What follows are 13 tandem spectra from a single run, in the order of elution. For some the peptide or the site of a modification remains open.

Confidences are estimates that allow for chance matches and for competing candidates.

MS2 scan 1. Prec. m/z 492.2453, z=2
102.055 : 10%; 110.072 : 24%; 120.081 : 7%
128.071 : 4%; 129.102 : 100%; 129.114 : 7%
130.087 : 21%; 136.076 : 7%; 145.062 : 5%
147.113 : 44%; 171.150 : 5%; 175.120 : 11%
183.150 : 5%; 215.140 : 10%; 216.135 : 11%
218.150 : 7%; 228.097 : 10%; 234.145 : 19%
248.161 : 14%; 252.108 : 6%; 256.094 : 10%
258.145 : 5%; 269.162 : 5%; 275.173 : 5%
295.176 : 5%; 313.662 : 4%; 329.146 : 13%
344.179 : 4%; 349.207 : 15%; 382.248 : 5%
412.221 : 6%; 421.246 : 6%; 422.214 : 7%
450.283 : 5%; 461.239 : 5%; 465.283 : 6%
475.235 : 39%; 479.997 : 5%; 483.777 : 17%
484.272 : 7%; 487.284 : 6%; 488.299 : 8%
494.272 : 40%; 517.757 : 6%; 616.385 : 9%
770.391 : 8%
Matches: no reliable match
Neutral mass: 982.476 Da

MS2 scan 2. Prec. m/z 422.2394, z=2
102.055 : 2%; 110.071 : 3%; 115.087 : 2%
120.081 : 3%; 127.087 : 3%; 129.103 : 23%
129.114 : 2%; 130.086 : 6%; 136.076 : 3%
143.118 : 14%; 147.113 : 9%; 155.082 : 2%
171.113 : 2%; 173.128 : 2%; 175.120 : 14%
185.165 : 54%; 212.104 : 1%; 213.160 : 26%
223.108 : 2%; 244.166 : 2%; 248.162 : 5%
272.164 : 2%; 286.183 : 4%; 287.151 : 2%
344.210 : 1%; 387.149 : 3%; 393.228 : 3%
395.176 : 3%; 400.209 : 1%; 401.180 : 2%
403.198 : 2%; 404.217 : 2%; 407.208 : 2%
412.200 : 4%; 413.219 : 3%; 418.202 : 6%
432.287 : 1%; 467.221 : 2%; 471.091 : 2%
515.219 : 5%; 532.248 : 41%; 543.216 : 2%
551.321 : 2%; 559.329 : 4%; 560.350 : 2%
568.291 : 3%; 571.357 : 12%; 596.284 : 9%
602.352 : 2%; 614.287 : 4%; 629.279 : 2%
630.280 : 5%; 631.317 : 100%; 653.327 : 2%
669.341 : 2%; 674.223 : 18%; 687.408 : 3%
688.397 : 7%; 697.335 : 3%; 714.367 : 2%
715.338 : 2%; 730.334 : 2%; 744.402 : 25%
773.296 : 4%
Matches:
1) VLVNQDR - strong
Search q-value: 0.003
Neutral mass: 842.464 Da
Order taken from the database: Q5-D6
Annotated peaks:
mz,ion
129.114,Imm-R
175.120,y1
185.165,a2
213.160,b2
401.180,y3-NH3
418.202,y3
515.219,y4-NH3
532.248,y4
614.287,y5-NH3
631.317,y5
744.402,y6

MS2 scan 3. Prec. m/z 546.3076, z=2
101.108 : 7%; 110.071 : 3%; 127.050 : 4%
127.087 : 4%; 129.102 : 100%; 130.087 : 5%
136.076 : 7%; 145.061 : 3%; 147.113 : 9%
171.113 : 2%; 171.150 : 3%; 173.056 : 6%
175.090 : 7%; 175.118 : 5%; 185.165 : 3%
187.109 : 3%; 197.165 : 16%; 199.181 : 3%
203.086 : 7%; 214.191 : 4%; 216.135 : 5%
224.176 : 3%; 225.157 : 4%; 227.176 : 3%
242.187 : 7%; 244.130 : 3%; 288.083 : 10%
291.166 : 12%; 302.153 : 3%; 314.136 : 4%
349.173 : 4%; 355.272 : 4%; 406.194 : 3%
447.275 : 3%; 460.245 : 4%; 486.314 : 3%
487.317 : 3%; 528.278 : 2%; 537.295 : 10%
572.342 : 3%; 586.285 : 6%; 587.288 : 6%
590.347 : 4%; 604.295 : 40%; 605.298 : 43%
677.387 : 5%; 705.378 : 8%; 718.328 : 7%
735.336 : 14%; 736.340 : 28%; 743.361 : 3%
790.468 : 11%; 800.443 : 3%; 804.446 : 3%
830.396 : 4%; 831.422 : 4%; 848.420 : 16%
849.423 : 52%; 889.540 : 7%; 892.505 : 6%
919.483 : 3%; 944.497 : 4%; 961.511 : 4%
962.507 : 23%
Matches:
1) AMVLESSVKK - very weak
Neutral mass: 1090.601 Da
Annotated peaks:
mz,ion
101.108,Imm-K
129.102,y1-H2O
130.087,y1-NH3
147.113,y1
175.090,a2
203.086,b2
302.153,b3
677.387,y6
790.468,y7
889.540,y8
Probable co-eluting peptide: KIIMPTDGSK/2 at m/z 545.30, with b2 242.187, y3 291.166, b3 355.272, y4 406.194, b4 486.314, y6 604.295, y7 735.336, y8 848.420, y9 961.511

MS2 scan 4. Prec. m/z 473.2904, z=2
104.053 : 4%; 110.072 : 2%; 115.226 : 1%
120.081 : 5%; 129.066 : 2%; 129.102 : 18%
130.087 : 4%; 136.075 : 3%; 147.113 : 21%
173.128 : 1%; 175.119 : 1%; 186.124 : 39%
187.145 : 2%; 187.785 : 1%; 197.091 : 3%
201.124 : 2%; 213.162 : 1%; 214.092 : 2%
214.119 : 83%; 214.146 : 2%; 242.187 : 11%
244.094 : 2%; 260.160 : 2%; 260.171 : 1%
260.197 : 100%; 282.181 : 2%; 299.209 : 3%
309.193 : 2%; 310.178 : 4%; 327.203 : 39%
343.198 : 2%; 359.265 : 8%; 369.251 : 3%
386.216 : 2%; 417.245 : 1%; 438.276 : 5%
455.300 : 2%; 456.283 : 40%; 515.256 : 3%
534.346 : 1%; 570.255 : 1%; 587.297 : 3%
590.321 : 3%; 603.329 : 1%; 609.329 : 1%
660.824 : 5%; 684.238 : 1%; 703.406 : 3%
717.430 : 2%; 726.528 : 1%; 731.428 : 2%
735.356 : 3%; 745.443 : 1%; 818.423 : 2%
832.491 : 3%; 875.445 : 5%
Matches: unassigned
Neutral mass: 944.566 Da

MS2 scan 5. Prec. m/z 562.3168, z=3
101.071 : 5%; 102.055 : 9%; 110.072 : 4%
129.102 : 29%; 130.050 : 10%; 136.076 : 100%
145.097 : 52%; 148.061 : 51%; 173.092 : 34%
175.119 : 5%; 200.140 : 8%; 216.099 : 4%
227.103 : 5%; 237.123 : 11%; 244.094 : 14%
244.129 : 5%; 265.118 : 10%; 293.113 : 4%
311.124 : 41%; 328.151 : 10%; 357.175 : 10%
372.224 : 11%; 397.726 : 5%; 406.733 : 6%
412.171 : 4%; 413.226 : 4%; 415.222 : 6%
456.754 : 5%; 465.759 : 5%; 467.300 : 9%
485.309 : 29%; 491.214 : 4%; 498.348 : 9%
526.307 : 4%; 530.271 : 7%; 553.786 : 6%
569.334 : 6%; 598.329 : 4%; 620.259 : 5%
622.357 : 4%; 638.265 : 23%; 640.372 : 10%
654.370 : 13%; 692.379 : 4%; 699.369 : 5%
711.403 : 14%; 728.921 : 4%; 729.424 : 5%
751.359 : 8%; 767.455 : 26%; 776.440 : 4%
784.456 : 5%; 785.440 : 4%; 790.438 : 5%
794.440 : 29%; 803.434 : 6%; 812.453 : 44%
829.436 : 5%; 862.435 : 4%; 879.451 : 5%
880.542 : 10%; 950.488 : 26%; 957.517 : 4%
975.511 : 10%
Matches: no confident match
Neutral mass: 1683.929 Da
Seems to contain ions of: TAAKLPETYE/2 at m/z 561.79, with y1 148.061, b2 173.092, b3 244.129, y2 311.124, b4 372.224, y3 412.171, b5 485.309, y5 638.265, b7 711.403, b8 812.453, y7 879.451, y8 950.488, b9 975.511

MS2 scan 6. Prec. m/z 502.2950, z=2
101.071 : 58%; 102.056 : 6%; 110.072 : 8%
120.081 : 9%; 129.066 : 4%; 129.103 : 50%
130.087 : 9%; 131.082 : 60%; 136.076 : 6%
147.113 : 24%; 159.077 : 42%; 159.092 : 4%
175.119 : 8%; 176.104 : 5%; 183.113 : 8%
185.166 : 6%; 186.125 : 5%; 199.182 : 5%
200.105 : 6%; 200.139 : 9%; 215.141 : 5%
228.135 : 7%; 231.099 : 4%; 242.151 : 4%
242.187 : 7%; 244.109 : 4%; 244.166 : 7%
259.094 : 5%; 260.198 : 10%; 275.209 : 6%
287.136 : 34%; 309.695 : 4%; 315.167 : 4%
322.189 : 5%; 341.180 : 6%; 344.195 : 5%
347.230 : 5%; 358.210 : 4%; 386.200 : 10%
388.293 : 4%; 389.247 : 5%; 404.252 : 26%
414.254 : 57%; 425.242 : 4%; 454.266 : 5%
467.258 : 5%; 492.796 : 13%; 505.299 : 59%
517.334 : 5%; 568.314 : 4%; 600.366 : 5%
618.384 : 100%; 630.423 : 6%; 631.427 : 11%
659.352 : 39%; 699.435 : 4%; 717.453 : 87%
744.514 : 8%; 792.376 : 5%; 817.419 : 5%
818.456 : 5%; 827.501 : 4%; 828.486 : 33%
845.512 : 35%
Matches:
1) SAQVLTGSLK - very strong
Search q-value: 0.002
Neutral mass: 1002.575 Da
Order taken from the database: S1-A2
Annotated peaks:
mz,ion
101.071,Imm-Q
129.103,y1-H2O
130.087,y1-NH3
131.082,a2
147.113,y1
159.077,b2
200.105,internal AQ
200.139,internal QV-CO
215.141,internal LT
228.135,internal QV
242.187,y2-H2O
260.198,y2
287.136,b3
309.695,y6²⁺
347.230,y3
404.252,y4
414.254,y8-H2O²⁺
505.299,y5
618.384,y6
699.435,y7-H2O
717.453,y7
827.501,y8-H2O
828.486,y8-NH3
845.512,y8

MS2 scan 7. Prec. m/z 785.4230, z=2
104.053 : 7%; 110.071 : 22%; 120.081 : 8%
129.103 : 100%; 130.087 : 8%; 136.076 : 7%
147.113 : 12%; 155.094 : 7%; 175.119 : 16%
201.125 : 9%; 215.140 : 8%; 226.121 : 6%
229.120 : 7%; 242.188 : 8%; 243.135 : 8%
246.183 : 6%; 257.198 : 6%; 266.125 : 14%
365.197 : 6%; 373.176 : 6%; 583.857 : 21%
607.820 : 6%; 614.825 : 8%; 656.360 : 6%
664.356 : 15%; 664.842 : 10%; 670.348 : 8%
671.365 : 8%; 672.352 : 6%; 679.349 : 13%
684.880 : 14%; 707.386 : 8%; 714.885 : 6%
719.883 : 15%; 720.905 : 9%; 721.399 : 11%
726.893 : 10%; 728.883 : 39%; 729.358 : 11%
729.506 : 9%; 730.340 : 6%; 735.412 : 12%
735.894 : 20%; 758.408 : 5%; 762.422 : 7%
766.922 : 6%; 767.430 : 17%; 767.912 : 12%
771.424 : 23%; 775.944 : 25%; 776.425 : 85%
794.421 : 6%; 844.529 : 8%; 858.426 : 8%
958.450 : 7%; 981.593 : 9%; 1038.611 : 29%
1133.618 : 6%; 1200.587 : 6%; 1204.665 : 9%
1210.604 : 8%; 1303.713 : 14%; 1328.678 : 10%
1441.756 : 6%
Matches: no reliable match
Neutral mass: 1568.831 Da

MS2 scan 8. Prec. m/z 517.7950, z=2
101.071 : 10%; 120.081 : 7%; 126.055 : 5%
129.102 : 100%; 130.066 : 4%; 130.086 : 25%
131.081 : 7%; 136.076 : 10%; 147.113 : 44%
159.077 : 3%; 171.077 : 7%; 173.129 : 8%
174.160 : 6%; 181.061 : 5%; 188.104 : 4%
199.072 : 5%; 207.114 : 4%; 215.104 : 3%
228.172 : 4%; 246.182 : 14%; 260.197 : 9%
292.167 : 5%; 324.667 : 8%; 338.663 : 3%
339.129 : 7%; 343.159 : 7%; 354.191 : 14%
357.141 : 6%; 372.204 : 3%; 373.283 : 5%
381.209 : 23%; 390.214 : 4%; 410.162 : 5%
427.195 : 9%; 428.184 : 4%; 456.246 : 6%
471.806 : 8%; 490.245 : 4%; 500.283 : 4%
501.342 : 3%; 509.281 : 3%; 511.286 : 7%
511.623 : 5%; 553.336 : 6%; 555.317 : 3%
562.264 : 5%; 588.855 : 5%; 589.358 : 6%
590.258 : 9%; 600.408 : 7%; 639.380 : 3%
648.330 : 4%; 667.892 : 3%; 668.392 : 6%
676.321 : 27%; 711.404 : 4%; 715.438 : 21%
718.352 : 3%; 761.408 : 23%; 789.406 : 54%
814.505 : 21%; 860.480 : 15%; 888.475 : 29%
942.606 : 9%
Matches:
1) GFREWIVK - weak
Neutral mass: 1033.575 Da
Annotated peaks:
mz,ion
120.081,Imm-F
129.102,y1-H2O
130.086,y1-NH3
147.113,y1
228.172,y2-H2O
246.182,y2
338.663,b5²⁺
490.245,b4
509.281,precursor-NH3²⁺
648.330,a5
676.321,b5
761.408,a6
789.406,b6
860.480,a7
888.475,b7
Probable co-eluting peptide: QSGTAYKVDVQLLK/3 at m/z 517.29, with y2 260.197, y3 373.283, y4 501.342, y5 600.408, y6 715.438, y7 814.505, y8 942.606

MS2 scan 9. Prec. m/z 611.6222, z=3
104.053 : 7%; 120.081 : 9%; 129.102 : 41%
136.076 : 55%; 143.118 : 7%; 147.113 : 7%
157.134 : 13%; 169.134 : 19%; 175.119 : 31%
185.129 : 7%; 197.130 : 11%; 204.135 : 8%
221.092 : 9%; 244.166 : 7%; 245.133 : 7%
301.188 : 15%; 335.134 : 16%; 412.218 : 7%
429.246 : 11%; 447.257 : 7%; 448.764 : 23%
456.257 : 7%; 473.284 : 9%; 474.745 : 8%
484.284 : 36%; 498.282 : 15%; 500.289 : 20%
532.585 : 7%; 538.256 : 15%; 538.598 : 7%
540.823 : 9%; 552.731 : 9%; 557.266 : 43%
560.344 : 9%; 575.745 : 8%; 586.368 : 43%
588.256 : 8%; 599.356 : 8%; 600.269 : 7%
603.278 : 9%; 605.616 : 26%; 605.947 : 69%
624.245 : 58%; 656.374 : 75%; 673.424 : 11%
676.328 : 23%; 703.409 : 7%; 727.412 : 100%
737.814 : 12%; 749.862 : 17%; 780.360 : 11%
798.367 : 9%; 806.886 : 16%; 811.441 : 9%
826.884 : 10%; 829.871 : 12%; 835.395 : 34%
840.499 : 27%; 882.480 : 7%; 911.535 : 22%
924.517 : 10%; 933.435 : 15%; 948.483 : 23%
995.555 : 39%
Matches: unassigned
Neutral mass: 1831.845 Da

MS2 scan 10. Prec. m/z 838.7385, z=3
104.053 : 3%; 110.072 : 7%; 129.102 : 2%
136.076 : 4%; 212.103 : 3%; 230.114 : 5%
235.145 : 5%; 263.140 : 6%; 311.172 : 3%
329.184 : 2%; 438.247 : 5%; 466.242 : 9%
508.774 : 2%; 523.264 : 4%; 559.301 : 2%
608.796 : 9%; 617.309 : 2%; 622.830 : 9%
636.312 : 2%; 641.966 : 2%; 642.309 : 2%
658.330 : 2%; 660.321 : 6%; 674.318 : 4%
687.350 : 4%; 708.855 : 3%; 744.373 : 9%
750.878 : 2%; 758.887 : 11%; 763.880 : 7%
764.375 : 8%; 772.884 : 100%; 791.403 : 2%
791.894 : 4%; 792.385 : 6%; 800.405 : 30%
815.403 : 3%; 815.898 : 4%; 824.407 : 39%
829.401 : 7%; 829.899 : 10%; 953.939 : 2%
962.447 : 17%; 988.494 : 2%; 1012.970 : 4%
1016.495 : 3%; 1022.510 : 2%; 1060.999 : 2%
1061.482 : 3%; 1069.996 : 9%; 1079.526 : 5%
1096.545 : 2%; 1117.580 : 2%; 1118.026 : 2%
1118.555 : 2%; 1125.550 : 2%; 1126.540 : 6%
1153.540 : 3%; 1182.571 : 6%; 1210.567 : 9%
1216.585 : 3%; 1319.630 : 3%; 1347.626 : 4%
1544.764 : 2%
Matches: no confident match
Neutral mass: 2513.194 Da

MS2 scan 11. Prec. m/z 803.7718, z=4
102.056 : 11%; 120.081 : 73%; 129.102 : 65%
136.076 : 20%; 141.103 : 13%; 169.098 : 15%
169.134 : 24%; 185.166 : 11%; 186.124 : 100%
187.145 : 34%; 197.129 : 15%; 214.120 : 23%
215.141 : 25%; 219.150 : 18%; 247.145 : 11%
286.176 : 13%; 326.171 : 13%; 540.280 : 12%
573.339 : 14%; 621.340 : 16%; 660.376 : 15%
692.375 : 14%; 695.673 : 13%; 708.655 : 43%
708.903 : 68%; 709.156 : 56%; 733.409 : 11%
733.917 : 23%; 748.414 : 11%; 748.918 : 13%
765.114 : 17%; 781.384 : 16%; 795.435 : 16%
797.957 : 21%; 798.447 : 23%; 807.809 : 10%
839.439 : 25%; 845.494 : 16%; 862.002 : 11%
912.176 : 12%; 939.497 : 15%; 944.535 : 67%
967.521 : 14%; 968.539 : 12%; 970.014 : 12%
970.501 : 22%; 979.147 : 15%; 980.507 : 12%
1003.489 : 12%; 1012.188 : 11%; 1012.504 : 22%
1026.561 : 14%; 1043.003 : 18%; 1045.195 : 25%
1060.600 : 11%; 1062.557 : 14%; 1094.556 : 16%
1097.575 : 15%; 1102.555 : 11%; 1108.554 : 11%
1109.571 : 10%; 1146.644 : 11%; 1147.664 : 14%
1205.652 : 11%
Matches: no confident match
Neutral mass: 3211.058 Da

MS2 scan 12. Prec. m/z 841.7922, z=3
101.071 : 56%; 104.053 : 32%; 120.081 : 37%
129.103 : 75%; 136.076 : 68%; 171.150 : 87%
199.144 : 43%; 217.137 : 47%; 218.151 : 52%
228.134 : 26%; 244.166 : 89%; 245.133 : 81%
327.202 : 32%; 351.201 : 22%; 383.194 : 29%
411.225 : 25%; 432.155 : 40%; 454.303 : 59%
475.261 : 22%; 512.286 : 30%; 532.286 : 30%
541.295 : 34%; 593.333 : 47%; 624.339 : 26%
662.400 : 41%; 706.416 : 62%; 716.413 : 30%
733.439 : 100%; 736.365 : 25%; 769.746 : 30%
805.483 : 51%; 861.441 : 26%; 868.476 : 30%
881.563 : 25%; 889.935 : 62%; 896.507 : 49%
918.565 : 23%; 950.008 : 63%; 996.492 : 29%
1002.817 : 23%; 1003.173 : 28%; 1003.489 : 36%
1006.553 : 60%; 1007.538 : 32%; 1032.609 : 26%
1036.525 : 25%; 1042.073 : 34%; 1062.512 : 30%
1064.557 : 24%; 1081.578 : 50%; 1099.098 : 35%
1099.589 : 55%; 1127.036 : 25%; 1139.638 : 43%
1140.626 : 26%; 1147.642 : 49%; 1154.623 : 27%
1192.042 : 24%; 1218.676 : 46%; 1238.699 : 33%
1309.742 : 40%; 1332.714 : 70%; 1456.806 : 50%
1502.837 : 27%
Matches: no confident match
Neutral mass: 2522.355 Da

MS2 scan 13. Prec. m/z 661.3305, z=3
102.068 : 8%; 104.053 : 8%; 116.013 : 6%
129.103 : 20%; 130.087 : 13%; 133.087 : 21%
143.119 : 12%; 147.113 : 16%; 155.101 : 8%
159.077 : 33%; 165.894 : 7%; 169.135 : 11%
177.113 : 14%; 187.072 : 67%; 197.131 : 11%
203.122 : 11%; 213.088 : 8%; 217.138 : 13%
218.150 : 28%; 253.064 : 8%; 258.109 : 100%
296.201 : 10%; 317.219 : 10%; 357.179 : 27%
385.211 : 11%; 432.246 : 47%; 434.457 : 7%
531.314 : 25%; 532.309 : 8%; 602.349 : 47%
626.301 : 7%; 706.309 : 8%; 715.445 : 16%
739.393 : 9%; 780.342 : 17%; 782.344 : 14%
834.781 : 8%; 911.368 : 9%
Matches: no confident match
Neutral mass: 1980.970 Da

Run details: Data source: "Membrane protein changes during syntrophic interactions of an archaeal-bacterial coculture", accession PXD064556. The study's record names Nitratidesulfovibrio vulgaris str. Hildenborough and Methanococcus maripaludis S2. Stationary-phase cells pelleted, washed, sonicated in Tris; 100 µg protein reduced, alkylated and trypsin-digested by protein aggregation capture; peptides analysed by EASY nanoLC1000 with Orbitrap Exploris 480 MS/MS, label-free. Sample details: treatment: monoculture; material: whole cells; medium: CCMA medium, anaerobic, 37 °C; time: stationary phase. Digestion protease: trypsin. Run on Orbitrap Exploris 480, fragmented with HCD.